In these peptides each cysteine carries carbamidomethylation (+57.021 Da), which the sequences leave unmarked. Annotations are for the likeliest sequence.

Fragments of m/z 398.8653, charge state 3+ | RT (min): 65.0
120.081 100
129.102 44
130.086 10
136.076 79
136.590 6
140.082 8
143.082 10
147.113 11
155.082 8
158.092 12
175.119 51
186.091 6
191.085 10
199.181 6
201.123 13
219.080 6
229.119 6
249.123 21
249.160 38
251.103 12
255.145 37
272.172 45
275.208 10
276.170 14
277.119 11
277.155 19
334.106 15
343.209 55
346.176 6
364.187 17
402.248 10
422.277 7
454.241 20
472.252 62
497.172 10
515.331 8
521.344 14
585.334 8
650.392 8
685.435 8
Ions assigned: 136.076 is imm. Y, 136.590 is y2^2+, 158.092 is y1-NH3, 175.119 is y1, 191.085 is int(SM-CO), 201.123 is int(DI-CO), 219.080 is int(SM), 229.119 is int(DI), 249.160 is a2, 251.103 is int(YS), 255.145 is y2-NH3, 272.172 is y2, 277.155 is b2, 334.106 is int(SMD), 343.209 is y3, 346.176 is b3-H2O, 364.187 is b3, 454.241 is y4-H2O, 472.252 is y4, 497.172 is int(YSMD), 585.334 is y5
Plausible peptides:
  IYSMDIEAPR (99%)
Mods: none | Chemical formula: C52H83N13O17S | Error: -0.8 ppm | Explained intensity: 63% | Bond coverage: 7 of 9 | Neutral mass: 1193.574 Da

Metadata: Cell pellets lysed by bead beating in TEAB/NaDOC/B-PER, TCA precipitation, reduction, alkylation, trypsin digestion, HLB SPE; nanoLC C18 (EASY-nLC 1200) with Q Exactive Plus Orbitrap, DDA top 10, label-free quantification. Protein cleavage by trypsin. Frag. method: HCD.